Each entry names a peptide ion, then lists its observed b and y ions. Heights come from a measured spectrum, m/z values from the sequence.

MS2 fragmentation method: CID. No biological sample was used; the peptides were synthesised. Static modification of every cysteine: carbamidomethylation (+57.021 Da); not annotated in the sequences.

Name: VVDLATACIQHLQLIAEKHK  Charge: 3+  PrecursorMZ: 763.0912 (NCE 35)
1876.00: 1% "b17"
1789.97: 1% "y15"
1746.96: 1% "b16"
1675.92: 1% "b15"
1449.75: 1% "b13"
1344.77: 1% "y11"
1216.72: 1% "y10"
1208.61: 1% "b11"
1079.66: 6% "y9"
1071.55: 9% "b10"
1071.08: 19% "b19++"
1002.55: 2% "b18++"
987.55: 22% "y17++"
966.57: 2% "y8"
943.49: 3% "b9"
938.50: 2% "b17++"
931.01: 86% "y16++"
895.49: 100% "y15++"
873.98: 3% "b16++"
844.97: 41% "y14++"
838.51: 5% "y7"
838.46: 5% "b15++"
830.41: 3% "b8"
809.45: 26% "y13++"
781.92: 4% "b14++"
729.43: 11% "y12++"
725.43: 9% "y6"
725.38: 9% "b13++"
670.38: 6% "b7"
661.35: 2% "b12++"
612.35: 5% "y5"
608.86: 3% "y10++"
599.34: 4% "b6"
541.31: 2% "y4"
540.33: 2% "y9++"
498.29: 8% "b5"
483.79: 2% "y8++"
427.26: 6% "b4"
412.27: 3% "y3"
363.22: 1% "y6++"
314.17: 13% "b3"
284.17: 3% "y2"
271.16: 1% "y4++"

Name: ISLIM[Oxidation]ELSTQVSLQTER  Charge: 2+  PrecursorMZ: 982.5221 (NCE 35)
1850.95: 1% "y16"
1789.93: 4% "b16"
1660.88: 2% "b15"
1559.83: 18% "b14"
1537.75: 11% "y13"
1431.78: 12% "b13"
1390.72: 13% "y12"
1318.69: 11% "b12"
1261.67: 9% "y11"
1231.66: 51% "b11"
1148.59: 43% "y10"
1132.59: 20% "b10"
1061.56: 25% "y9"
1004.53: 3% "b9"
960.51: 45% "y8"
903.49: 6% "b8"
882.46: 4% "y15++"
832.45: 45% "y7"
825.92: 4% "y14++"
816.45: 27% "b7"
769.38: 3% "y13++"
733.38: 100% "y6"
703.37: 10% "b6"
695.86: 2% "y12++"
646.35: 29% "y5"
574.33: 4% "b5"
533.27: 39% "y4"
531.28: 1% "y9++"
427.29: 2% "b4"
405.21: 16% "y3"
314.21: 1% "b3"
304.16: 3% "y2"

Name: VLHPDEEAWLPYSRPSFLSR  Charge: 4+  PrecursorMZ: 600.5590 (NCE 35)
1190.58: 10% "b10"
1113.05: 1% "b19++"
1112.58: 1% "y9"
1077.50: 23% "b9"
1069.54: 1% "b18++"
1025.51: 1% "y17++"
1013.00: 1% "b17++"
976.98: 1% "y16++"
949.52: 1% "y8"
939.46: 1% "b16++"
919.47: 1% "y15++"
895.95: 1% "b15++"
891.42: 10% "b8"
862.49: 1% "y7"
854.94: 1% "y14++"
847.42: 1% "b14++"
820.38: 3% "b7"
790.42: 2% "y13++"
767.39: 1% "y19+++"
754.90: 6% "y12++"
742.37: 1% "b19+++"
729.69: 2% "y18+++"
725.85: 2% "b12++"
713.36: 10% "b18+++"
706.39: 17% "y6"
691.34: 2% "b6"
684.01: 1% "y17+++"
675.67: 1% "b17+++"
661.86: 20% "y11++"
651.65: 1% "y16+++"
644.32: 3% "b11++"
626.64: 1% "b16+++"
613.31: 1% "y15+++"
609.34: 1% "y5"
595.80: 1% "b10++"
570.30: 1% "y14+++"
565.28: 3% "b14+++"
562.30: 2% "b5"
556.80: 14% "y9++"
539.25: 74% "b9++"
527.28: 3% "y13+++"
522.30: 1% "y4"
503.61: 15% "y12+++"
475.26: 6% "y8++"
447.27: 1% "b4"
446.21: 7% "b8++"
441.58: 25% "y11+++"
431.75: 4% "y7++"
410.70: 1% "b7++"
403.88: 100% "y10+++"
375.24: 1% "y3"
371.53: 1% "y9+++"
353.70: 1% "y6++"
350.22: 2% "b3"
346.17: 1% "b6++"
317.18: 1% "y8+++"
305.17: 1% "y5++"
288.17: 1% "y7+++"
262.15: 1% "y2"
224.14: 1% "b4++"
213.16: 1% "b2"
188.12: 1% "y3++"
175.12: 1% "y1"

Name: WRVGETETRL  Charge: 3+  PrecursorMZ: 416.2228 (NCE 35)
904.47: 1% "y8"
858.41: 1% "b7"
805.41: 1% "y7"
748.38: 1% "y6"
729.37: 7% "b6"
628.32: 41% "b5"
619.34: 30% "y5"
558.28: 36% "b9++"
530.79: 27% "y9++"
518.29: 62% "y4"
499.28: 6% "b4"
480.23: 3% "b8++"
452.74: 20% "y8++"
442.26: 7% "b3"
429.71: 21% "b7++"
403.21: 3% "y7++"
389.25: 100% "y3"
365.19: 51% "b6++"
343.19: 23% "b2"
314.66: 26% "b5++"
310.17: 64% "y5++"
288.20: 11% "y2"
259.65: 4% "y4++"
250.14: 2% "b4++"
221.63: 1% "b3++"
195.13: 1% "y3++"
172.10: 1% "b2++"
132.10: 12% "y1"